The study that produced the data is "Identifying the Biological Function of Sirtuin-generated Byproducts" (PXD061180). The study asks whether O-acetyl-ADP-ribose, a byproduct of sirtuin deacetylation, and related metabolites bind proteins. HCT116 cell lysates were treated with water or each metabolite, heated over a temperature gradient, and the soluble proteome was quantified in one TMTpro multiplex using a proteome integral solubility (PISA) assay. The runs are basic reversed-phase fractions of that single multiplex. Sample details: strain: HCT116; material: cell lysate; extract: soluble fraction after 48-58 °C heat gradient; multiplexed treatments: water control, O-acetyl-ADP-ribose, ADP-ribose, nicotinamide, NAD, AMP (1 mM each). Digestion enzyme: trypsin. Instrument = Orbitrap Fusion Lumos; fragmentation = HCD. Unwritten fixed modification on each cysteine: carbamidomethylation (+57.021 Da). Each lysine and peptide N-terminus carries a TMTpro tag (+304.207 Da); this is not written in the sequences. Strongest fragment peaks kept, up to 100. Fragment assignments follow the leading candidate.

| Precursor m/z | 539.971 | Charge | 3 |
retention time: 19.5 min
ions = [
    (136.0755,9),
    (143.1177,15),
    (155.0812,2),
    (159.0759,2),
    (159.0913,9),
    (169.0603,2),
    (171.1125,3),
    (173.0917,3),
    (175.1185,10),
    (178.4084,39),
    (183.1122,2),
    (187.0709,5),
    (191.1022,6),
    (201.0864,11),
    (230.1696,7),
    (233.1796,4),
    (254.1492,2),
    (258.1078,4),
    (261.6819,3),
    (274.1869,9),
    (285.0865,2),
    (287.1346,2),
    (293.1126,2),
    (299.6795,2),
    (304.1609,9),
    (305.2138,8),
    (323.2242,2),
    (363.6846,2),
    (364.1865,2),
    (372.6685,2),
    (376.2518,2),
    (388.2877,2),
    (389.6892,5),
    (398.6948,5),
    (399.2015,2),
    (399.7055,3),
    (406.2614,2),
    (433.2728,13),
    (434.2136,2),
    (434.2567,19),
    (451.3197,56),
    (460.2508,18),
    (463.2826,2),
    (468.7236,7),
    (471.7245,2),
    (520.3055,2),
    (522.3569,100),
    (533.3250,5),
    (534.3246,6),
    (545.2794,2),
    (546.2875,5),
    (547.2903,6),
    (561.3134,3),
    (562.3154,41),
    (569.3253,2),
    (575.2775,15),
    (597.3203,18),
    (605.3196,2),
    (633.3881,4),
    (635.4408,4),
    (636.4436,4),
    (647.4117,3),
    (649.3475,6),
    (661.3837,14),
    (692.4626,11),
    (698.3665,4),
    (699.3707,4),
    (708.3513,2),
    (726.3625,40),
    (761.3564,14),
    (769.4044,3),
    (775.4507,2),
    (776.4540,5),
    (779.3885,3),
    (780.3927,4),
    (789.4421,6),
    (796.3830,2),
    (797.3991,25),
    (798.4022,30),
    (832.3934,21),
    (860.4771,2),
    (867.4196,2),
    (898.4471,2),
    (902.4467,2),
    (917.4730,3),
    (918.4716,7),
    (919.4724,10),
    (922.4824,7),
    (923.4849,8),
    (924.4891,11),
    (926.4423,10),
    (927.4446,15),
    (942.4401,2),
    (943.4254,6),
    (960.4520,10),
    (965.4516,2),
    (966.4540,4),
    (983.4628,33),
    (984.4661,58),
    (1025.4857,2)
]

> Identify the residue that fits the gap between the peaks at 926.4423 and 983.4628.
Peak-to-peak difference 57.0205; matches glycine (G), residue mass 57.0215.

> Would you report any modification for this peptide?
No modifications to list.

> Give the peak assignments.
451.3197 -> y1+; 522.3569 -> y2+; 261.6819 -> y2++; 635.4408 -> y3+; 692.4626 -> y4+; 434.2567 -> b1+; 597.3203 -> b2+; 726.3625 -> b3+; 797.3991 -> b4+; 926.4423 -> b5+; 983.4628 -> b6+; 708.3513 -> b3-H2O+; 779.3885 -> b4-H2O+; 965.4516 -> b6-H2O+; 406.2614 -> a1+; 569.3253 -> a2+; 698.3665 -> a3+; 769.4044 -> a4+; 898.4471 -> a5+; 258.1078 -> int. AEG; 136.0755 -> immonium Y; 305.2138 -> tag ion

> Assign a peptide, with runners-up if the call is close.
EYEAEGIAK 99%

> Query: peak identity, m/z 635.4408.
m/z 635.4408 is due to y3+, that is, the last 3 residues (IAK), charge 1+.

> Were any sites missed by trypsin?
No site was missed.

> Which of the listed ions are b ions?
b1, b2, b3, b4, b5 and b6.

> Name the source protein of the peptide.
Methylcrotonoyl-CoA carboxylase beta chain, mitochondrial (MCCC2, Q9HCC0), residues 412 to 420.